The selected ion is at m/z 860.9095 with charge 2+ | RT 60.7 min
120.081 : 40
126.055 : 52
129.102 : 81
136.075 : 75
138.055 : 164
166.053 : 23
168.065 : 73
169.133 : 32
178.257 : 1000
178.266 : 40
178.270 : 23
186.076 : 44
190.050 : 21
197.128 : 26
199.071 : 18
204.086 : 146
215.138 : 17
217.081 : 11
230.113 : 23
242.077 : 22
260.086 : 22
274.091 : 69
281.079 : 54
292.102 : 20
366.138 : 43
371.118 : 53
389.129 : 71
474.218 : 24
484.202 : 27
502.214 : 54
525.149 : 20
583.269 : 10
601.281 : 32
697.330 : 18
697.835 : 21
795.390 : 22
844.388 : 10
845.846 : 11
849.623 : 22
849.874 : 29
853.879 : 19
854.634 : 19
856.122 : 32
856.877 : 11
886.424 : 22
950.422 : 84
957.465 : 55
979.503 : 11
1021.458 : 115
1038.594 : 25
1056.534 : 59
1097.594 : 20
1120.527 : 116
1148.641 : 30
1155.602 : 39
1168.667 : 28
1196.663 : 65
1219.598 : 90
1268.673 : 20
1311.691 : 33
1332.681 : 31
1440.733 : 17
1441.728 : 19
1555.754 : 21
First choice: DGSEIVVAGRLVDEDM[+15.9949]
ID confidence: 0.99
Next best: none
Mods: oxidation on M16
Formula: C70H117N19O29S
Calculated mass: 1719.7985 Da
Precursor error: +3.4 ppm
Bond coverage: 11 of 15
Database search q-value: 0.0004
Source protein: Inter-alpha-trypsin inhibitor heavy chain H3 (ITIH3, Q06033)
Ions assigned: y1 at 166.053, y2-CH4SO at 217.081, b3-H2O at 242.077, b3 at 260.086, y2 at 281.079, b4-H2O at 371.118, b4 at 389.129, a5 at 474.218, b5-H2O at 484.202, b5 at 502.214, y4 at 525.149, b6-H2O at 583.269, b6 at 601.281, y8-CH4SO at 886.424, y8 at 950.422, y9-CH4SO at 957.465, y9 at 1021.458, y10-CH4SO at 1056.534, b11 at 1097.594, y10 at 1120.527, y11-CH4SO at 1155.602, a12 at 1168.667, b12 at 1196.663, y11 at 1219.598, y12-CH4SO at 1268.673, b13 at 1311.691, y12 at 1332.681, b14 at 1440.733, b14 isotope at 1441.728, b15 at 1555.754

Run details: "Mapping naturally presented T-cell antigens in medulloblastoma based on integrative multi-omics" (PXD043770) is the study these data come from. Organism of origin: Homo sapiens. Sample conditions: material: brain tumor tissue; clinical group: medulloblastoma; extract: HLA class II immunoprecipitation (Tü39 and L243). The peptides were not produced by a protease digestion step. Spectra from Orbitrap Fusion Lumos, fragmentation method HCD.